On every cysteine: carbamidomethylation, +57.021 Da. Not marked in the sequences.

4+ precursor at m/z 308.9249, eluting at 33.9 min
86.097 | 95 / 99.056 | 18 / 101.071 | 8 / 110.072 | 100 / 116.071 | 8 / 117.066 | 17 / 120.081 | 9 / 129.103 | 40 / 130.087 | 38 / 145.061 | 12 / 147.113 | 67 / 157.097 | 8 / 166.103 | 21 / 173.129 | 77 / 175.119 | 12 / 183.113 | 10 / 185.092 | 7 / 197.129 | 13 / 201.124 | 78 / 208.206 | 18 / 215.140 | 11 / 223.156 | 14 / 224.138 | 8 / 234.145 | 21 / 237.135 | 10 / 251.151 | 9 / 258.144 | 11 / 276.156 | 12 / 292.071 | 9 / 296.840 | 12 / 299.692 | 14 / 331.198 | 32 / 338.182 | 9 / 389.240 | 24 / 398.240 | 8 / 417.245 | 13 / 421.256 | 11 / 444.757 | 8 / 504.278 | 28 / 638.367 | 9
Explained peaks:
147.113 y1
234.145 y2
331.198 y3
166.103 y3++
638.367 y6
251.151 y7+++
444.757 y8++
296.840 y8+++
145.061 b2
129.103 y1-H2O
130.087 y1-NH3
157.097 y3-H2O++
117.066 a2
173.129 int(TV-CO)
183.113 int(TV-H2O)
185.092 int(PS)
201.124 int(TV)
237.135 int(VH)
338.182 int(TVH)
421.256 int(HIGI)
86.097 imm L/I
110.072 imm H
Best hit: GSTVHIGIHPSK
Confidence: firm, 99%
Mods: none
Formula: C54H89N17O16
Calculated monoisotopic mass: 1231.6673 Da
Precursor error: +2.6 ppm
Intensity explained: 74%
Bond coverage: 7 of 11
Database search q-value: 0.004
Protein match: Large ribosomal subunit protein uL24 (rpl-26, Q19869)
Protein's organism: Caenorhabditis elegans
Measured neutral mass: 1231.670 Da
Peptide ends: one end was not made by the enzyme
Order not fixed by the main ion series: G1-S2, T3-V4, G7-H9

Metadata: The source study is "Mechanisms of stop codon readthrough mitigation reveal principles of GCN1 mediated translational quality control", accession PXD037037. The study covers Caenorhabditis elegans and Homo sapiens. Protease: trypsin. Fragmentation was carried out by HCD, with Q Exactive HF as the instrument.